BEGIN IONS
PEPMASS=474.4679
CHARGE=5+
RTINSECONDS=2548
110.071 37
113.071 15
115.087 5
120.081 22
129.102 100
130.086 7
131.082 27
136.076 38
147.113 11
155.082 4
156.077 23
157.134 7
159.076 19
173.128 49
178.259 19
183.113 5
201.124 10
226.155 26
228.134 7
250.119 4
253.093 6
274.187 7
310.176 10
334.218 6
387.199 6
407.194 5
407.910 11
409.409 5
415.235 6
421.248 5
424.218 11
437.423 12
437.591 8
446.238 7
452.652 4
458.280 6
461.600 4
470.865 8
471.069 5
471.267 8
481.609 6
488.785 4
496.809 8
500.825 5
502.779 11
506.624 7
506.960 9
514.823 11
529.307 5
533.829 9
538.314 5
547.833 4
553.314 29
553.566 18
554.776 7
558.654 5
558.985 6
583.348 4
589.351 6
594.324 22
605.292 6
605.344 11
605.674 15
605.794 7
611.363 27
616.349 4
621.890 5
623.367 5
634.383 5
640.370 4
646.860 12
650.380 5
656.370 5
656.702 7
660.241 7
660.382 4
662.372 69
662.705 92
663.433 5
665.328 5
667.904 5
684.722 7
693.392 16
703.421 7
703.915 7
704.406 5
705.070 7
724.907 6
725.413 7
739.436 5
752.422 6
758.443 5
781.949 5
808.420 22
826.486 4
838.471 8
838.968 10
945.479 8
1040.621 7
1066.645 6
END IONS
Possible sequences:
1) GTPKPKRPAILTYHDVGLNYK, probability 99%
PTMs: none
Formula: C109H174N30O29
Error: -1.3 ppm
Bond coverage: 11 of 20
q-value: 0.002
Species: Homo sapiens
Stretches of unproven order: G1-T2, P5-T12, G17-L18
Peak assignments:
129.102: y1-H2O
662.705: y17 3+ isotope
662.372: y17 3+
136.076: immonium Y
110.071: immonium H
131.082: a2
808.420: y7
594.324: y5
159.076: b2
693.392: y6
424.218: y3
514.823: b10-H2O 2+
147.113: y1
310.176: y2
838.968: b15 2+ isotope
945.479: y8
838.471: b15 2+
470.865: parent-H2O 5+
471.267: parent-H2O 5+ 2nd isotope
703.915: b13-NH3 2+
705.070: y18 3+
703.421: b13-H2O 2+
554.776: y9 2+
130.086: y1-NH3
228.134: a3
458.280: b9-H2O 2+
407.194: y3-NH3
471.069: parent-H2O 5+ isotope
621.890: b12-H2O 2+
663.433: internal PKRPAI

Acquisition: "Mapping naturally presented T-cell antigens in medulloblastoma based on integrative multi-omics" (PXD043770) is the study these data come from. The sample comes from Homo sapiens. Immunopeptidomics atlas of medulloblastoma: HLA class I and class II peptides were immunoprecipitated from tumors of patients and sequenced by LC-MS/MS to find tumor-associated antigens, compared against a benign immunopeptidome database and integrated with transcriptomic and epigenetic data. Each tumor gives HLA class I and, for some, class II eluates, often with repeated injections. Experimental condition: material: brain tumor tissue; clinical group: medulloblastoma; extract: HLA class II immunoprecipitation (Tü39 and L243). Keep in mind that nobody digested this sample with a protease before measuring it. Fragmentation by HCD; spectra measured on Orbitrap Fusion Lumos.